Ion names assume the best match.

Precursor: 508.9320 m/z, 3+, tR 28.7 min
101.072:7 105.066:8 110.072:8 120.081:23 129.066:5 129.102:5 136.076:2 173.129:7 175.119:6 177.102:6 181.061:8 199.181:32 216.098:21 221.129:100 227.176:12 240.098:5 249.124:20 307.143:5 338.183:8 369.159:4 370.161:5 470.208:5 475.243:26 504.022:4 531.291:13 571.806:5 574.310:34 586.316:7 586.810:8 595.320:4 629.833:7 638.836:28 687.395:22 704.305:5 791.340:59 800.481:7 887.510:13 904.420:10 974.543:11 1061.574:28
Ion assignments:
* 101.072 = imm. Q
* 110.072 = imm. H
* 120.081 = imm. F
* 136.076 = imm. Y
* 175.119 = y1
* 199.181 = internal-LI-28
* 216.098 = internal-SQ
* 221.129 = a2
* 227.176 = internal-LI
* 249.124 = b2
* 338.183 = y2
* 475.243 = y3
* 531.291 = y9(2+)
* 574.310 = y4
* 586.316 = y10-18(2+)
* 586.810 = y10-17(2+)
* 595.320 = y10(2+)
* 629.833 = y11-18(2+)
* 638.836 = y11(2+)
* 687.395 = y5
* 800.481 = y6
* 887.510 = y7
* 974.543 = y8
* 1061.574 = y9
Top hit: TFSQSSSLIVHYR (confidence 99%)
Modified residues: none | Formula: C68H105N19O21 | Monoisotopic mass: 1523.7732 Da | Precursor mass error: +0.6 ppm | Matched intensity: 75% | From protein: Zinc finger protein 514 (ZNF514, Q96K75) | Residues: 324-336 | Neutral mass: 1523.774 Da | Stretches of unproven order: T1-F2

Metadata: The biological source of the sample is Homo sapiens. Sample details: strain: U2OS; material: cells; method: Q Exactive HF; fraction: F5. Cleaved with trypsin. The fragmentation method was HCD.